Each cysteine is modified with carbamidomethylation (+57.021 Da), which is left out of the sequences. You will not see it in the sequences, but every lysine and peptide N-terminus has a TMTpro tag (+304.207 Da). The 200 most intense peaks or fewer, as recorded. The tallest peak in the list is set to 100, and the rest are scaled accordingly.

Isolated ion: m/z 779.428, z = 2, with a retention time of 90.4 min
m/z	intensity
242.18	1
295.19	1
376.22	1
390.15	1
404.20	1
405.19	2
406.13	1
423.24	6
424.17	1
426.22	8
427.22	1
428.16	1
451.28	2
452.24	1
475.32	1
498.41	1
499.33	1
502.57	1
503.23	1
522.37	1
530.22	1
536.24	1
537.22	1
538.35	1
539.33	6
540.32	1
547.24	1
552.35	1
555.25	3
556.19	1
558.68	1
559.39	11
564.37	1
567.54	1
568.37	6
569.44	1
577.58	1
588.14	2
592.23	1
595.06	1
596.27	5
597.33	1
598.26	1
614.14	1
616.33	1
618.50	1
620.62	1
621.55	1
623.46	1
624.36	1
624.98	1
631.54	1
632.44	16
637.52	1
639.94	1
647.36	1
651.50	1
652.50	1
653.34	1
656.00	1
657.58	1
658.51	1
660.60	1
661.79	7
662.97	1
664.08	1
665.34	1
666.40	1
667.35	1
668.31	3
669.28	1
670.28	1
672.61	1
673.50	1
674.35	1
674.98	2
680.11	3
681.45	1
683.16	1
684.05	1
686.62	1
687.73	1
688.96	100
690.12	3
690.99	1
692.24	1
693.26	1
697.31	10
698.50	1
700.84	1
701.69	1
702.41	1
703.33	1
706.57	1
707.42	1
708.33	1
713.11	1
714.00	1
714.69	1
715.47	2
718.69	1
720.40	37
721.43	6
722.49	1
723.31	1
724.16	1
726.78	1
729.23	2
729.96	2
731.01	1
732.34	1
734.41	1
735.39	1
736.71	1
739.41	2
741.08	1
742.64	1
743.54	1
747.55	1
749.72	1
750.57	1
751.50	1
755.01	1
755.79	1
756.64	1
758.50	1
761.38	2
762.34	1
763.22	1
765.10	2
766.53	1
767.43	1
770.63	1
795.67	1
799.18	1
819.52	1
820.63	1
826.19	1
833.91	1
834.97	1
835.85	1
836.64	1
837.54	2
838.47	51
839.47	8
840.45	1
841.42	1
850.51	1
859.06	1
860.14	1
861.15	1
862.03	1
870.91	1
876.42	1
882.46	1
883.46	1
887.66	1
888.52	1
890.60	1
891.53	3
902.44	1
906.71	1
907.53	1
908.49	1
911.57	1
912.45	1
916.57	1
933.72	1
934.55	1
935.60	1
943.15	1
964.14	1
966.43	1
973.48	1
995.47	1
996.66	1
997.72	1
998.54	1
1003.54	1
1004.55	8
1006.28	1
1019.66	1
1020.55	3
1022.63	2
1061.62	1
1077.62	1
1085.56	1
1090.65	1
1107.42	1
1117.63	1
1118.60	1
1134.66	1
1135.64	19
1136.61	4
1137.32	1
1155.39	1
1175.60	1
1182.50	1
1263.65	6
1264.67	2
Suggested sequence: AFTDVPSIQIY
P(correct): 80%
Close rivals: none
Neutral mass: 1556.841 Da
Marked peaks: 720.40 -> y6 | 739.41 -> b4 | 838.47 -> b5 | 839.47 -> b5+i | 1004.55 -> b7-H2O | 1117.63 -> b8-H2O | 1135.64 -> b8

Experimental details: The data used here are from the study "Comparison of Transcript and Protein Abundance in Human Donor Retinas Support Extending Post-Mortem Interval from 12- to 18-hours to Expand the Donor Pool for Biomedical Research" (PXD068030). Organism of origin: Homo sapiens. Proteolysis was carried out with trypsin. Fragment spectra were generated by CID and measured on Orbitrap Eclipse.